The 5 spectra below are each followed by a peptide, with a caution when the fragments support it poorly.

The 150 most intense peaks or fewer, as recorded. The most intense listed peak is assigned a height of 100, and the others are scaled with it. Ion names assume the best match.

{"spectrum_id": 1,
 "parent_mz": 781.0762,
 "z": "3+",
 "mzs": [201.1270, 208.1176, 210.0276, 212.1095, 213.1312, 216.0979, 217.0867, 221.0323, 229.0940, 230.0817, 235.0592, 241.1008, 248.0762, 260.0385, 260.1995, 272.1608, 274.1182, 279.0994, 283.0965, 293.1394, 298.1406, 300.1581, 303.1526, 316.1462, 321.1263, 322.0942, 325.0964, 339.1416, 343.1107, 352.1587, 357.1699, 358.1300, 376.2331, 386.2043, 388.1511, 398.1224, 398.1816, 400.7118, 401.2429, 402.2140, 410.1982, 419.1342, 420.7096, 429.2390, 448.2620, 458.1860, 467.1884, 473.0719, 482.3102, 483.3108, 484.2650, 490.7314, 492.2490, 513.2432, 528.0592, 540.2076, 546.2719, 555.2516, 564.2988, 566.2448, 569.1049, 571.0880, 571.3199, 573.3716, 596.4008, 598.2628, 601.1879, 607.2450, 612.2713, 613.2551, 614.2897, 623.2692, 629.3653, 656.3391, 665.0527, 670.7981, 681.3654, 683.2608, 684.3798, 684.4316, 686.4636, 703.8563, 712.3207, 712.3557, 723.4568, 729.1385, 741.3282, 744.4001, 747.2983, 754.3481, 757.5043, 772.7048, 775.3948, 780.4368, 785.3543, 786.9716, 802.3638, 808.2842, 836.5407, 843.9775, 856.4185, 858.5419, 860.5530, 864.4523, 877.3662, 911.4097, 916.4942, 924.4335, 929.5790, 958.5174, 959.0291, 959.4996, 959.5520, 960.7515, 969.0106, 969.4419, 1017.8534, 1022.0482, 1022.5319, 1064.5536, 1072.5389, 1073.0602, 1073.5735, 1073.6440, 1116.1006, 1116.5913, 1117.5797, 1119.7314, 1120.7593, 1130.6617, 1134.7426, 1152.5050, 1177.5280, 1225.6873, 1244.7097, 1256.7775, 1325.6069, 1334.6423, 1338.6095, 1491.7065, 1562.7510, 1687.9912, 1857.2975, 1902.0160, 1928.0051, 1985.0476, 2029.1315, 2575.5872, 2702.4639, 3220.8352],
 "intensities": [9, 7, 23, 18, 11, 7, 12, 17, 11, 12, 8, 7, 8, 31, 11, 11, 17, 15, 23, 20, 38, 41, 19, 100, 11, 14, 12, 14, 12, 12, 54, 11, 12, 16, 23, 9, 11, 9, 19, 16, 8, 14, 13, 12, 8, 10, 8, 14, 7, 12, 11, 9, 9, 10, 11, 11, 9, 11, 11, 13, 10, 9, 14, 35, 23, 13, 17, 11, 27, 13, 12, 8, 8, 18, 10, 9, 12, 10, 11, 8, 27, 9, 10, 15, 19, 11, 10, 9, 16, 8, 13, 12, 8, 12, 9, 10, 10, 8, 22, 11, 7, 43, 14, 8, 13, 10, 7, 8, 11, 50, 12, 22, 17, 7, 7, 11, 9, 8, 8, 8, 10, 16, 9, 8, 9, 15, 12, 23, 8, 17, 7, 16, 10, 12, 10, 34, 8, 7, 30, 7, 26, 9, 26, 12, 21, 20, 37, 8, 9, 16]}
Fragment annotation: 573.3716 is y5 | 686.4636 is y6 | 757.5043 is y7 | 858.5419 is y8 | 929.5790 is y9 | 1073.6440 is y11 | 1130.6617 is y12 | 1244.7097 is y13 | 1985.0476 is y22 | 681.3654 is y23³⁺ | 300.1581 is b3 | 357.1699 is b4 | 712.3207 is b8 | 911.4097 is b11 | 1325.6069 is b16 | 272.1608 is a3 | 775.3948 is p-NH3³⁺
First choice: [Acetyl]-SAVGPGSNAGASVNGGSATAIATLLR, probability 0.90
Mods: acetylation on the N-terminus
Protein's organism: Saccharomyces cerevisiae
Precursor neutral mass: 2340.207 Da
Order not fixed by the main ion series: S1-V3, P5-N8, A9-A11, S12-V13, A22-R26

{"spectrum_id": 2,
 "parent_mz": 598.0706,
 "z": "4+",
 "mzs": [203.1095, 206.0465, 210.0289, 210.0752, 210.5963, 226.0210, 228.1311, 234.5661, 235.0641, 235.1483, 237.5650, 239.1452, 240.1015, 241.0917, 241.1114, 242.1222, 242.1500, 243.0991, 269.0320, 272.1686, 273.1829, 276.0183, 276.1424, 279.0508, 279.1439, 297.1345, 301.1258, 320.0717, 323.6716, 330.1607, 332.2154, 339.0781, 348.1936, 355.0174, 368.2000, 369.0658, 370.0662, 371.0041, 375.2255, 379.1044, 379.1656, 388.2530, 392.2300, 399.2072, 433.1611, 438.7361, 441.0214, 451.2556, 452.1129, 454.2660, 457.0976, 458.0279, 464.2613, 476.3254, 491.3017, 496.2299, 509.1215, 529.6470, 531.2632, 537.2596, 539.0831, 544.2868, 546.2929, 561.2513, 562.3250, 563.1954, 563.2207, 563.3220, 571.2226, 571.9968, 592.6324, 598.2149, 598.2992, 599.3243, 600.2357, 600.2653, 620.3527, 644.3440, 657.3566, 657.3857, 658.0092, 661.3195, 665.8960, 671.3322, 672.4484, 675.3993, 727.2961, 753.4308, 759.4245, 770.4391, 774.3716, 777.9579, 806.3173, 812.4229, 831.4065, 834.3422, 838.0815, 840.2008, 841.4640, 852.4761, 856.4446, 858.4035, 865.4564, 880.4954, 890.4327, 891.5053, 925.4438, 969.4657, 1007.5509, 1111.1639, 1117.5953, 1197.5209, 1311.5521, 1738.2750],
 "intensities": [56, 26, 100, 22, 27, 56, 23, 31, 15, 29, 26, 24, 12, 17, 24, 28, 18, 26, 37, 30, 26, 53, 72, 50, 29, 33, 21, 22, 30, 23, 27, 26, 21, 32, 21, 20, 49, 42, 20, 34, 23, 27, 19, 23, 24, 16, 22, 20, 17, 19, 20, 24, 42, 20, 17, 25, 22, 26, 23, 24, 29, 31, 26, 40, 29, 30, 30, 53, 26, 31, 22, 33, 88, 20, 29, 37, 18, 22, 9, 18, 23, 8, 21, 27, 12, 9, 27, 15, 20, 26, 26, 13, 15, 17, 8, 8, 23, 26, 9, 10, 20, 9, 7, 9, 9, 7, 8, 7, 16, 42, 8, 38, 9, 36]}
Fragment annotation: 388.2530 is y3 | 562.3250 is y5 | 675.3993 is y6 | 1007.5509 is y9 | 242.1500 is b2 | 657.3857 is y6-H2O | 1117.5953 is y10-H2O
First choice: LQLQFAYNLYQQGFLSSLQK, probability 0.90
Mods: none
Protein's organism: Saccharomyces cerevisiae
Precursor neutral mass: 2388.253 Da
Order not fixed by the main ion series: L1-Q2, L3-Q11, Q12-F14, L18-K20

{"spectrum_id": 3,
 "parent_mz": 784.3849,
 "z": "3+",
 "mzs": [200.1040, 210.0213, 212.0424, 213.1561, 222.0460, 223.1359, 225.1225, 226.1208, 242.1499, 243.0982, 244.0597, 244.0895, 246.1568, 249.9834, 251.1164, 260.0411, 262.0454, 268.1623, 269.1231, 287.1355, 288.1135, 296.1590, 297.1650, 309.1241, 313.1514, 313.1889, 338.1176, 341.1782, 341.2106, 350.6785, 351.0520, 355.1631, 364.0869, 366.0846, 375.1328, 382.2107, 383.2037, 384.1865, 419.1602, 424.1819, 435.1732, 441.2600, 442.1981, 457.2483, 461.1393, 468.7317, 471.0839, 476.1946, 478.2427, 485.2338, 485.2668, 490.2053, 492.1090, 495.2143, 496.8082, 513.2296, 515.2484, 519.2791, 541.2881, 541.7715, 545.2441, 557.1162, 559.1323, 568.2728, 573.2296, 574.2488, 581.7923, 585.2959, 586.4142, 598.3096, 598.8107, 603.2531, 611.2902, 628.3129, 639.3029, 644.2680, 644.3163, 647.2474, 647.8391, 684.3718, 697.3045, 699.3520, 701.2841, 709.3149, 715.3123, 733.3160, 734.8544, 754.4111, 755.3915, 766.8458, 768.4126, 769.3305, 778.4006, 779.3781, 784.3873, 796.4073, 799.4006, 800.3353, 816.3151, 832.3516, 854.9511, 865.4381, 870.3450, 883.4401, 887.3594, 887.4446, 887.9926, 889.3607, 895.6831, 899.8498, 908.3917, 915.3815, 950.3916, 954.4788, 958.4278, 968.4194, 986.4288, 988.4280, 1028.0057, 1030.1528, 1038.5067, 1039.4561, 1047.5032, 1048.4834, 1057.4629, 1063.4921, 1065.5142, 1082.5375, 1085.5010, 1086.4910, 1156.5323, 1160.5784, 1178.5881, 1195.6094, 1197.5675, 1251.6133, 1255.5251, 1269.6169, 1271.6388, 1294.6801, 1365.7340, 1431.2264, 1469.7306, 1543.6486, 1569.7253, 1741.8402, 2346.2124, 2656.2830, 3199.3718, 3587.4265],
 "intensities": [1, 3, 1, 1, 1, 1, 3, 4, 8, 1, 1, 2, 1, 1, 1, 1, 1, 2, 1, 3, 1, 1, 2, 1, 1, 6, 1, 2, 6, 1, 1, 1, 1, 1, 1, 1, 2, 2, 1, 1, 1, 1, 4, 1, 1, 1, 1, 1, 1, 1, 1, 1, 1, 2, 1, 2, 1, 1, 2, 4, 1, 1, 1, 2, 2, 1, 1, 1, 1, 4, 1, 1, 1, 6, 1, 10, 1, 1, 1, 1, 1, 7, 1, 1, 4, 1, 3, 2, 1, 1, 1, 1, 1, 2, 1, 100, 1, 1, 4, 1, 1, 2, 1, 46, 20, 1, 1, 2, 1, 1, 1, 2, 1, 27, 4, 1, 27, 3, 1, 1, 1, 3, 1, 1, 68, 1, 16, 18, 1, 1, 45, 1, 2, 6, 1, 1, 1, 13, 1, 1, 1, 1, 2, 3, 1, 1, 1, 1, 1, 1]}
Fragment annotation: 341.1782 is y5²⁺ | 1082.5375 is y9 | 541.7715 is y9²⁺ | 585.2959 is y10²⁺ | 1269.6169 is b12 | 1038.5067 is b19²⁺ | 1065.5142 is y9-NH3 | 784.3873 is p³⁺
First choice: LHEGTITSEVDSSKDANKYEK, probability 0.40 or FDFSKVYWNSRLHTEHER, probability 0.05 or another sequence or form, probability 0.55
Precursor neutral mass: 2350.133 Da

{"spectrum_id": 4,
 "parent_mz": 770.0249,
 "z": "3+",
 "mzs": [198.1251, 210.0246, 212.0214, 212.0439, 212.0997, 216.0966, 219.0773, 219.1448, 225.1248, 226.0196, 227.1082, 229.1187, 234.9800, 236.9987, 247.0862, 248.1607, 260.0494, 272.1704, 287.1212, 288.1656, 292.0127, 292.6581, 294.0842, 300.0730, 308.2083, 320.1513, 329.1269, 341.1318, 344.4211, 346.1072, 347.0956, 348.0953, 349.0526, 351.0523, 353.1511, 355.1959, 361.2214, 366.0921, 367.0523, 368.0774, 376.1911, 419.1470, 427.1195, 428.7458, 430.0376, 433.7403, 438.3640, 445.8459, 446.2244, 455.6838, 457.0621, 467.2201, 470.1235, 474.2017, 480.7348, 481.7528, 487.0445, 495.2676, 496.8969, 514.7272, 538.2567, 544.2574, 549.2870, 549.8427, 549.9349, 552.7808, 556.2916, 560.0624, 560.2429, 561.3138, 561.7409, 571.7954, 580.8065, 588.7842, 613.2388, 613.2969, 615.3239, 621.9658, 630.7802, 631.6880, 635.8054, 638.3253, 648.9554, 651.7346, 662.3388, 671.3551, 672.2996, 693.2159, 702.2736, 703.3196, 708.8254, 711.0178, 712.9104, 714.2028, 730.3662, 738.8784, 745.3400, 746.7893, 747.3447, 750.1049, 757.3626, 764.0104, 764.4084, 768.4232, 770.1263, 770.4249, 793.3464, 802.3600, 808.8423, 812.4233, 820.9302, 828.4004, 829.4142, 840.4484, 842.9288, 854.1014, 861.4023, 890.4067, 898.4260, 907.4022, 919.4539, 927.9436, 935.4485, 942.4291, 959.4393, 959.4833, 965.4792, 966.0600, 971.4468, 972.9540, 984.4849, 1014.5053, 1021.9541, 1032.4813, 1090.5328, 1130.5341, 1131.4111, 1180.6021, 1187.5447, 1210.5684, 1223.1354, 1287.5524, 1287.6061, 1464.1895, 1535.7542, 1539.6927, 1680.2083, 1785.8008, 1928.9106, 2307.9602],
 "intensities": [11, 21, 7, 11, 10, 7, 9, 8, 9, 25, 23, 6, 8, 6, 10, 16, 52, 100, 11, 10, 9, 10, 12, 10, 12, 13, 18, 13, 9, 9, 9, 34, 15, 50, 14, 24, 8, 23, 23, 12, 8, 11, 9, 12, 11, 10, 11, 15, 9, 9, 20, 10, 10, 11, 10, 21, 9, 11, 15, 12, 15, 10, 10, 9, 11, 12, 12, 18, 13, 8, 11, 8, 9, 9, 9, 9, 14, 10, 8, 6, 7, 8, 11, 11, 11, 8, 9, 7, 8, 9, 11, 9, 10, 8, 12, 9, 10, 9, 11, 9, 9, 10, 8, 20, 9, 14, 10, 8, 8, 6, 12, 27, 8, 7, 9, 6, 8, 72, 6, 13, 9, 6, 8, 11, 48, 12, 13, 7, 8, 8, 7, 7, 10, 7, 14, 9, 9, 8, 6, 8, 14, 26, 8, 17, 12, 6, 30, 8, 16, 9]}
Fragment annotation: 272.1704 is y2 | 793.3464 is y7 | 890.4067 is y8 | 757.3626 is b6 | 828.4004 is b7 | 959.4393 is b8 | 560.2429 is b9²⁺ | 287.1212 is b2-NH3 | 1287.5524 is b11-H2O | 764.0104 is p-H2O³⁺
First choice: M[Oxidation]RPNELAMC[Carbamidomethyl]VSLPSSTMDPR, probability 0.90
Mods: oxidation on M1 and carbamidomethylation on C9
Protein's organism: Saccharomyces cerevisiae
Precursor neutral mass: 2307.053 Da
Order not fixed by the main ion series: M1-L6, V10-L12, S14-D18, P19-R20

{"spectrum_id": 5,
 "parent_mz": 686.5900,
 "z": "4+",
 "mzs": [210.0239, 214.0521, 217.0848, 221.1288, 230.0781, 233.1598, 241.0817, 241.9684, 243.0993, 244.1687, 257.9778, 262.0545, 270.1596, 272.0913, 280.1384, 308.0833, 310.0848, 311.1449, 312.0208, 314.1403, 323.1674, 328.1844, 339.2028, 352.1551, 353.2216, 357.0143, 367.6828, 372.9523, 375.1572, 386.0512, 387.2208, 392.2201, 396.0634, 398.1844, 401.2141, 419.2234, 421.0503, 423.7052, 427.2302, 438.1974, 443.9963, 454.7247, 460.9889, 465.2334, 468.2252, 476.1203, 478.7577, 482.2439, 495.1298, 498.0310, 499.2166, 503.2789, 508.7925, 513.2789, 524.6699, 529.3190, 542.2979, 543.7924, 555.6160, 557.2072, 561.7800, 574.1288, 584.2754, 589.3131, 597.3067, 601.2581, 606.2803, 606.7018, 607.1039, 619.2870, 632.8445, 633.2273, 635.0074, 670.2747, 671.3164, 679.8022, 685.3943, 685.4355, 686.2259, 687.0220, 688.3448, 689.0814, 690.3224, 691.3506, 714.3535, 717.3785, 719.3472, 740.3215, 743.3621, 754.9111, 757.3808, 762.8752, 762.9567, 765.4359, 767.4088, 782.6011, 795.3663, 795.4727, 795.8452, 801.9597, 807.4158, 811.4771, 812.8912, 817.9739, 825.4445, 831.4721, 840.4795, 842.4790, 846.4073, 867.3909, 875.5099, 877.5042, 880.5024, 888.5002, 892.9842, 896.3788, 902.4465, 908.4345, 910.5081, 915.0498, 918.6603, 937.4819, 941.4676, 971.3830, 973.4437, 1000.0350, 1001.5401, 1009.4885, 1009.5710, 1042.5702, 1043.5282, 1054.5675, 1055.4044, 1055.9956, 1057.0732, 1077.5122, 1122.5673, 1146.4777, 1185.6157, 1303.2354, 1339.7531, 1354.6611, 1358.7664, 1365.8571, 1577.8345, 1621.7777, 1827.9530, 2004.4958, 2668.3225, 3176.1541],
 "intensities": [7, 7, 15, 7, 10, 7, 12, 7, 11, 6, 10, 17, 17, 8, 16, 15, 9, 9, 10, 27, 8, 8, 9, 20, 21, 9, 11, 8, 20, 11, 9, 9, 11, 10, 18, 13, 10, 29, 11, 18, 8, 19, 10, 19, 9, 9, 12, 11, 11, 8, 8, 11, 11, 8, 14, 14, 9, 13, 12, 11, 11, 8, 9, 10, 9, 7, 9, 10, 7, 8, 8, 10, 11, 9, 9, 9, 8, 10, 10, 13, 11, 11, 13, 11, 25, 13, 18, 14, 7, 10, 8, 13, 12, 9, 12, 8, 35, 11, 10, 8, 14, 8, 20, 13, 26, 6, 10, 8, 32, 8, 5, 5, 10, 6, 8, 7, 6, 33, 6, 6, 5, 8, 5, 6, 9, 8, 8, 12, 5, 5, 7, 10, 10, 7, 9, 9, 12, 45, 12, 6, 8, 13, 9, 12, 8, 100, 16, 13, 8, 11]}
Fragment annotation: 795.3663 is y6 | 398.1844 is y6²⁺ | 908.4345 is y7 | 454.7247 is y7²⁺ | 714.3535 is y11²⁺ | 762.8752 is y12²⁺ | 1621.7777 is y13 | 314.1403 is b4 | 427.2302 is b5 | 846.4073 is b9 | 1009.4885 is b10 | 1122.5673 is b11 | 690.3224 is y5-H2O | 2668.3225 is y23-H2O | 438.1974 is internal PPDQ | 601.2581 is internal PPDQY
First choice: GQGALGYAQYLPPDQYLISEEQFR, probability 0.90
Mods: none
Protein's organism: Saccharomyces cerevisiae
Precursor neutral mass: 2742.331 Da
Order not fixed by the main ion series: G1-A4, G6-Q9, D14-L17, S19-R24

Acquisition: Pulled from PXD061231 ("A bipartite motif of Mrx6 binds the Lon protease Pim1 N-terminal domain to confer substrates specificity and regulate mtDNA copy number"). organism=Saccharomyces cerevisiae. For digestion, trypsin was used. The mass spectrometer was impact II. Fragment m/z values are singly charged equivalents where a charge could be assigned, and as recorded otherwise.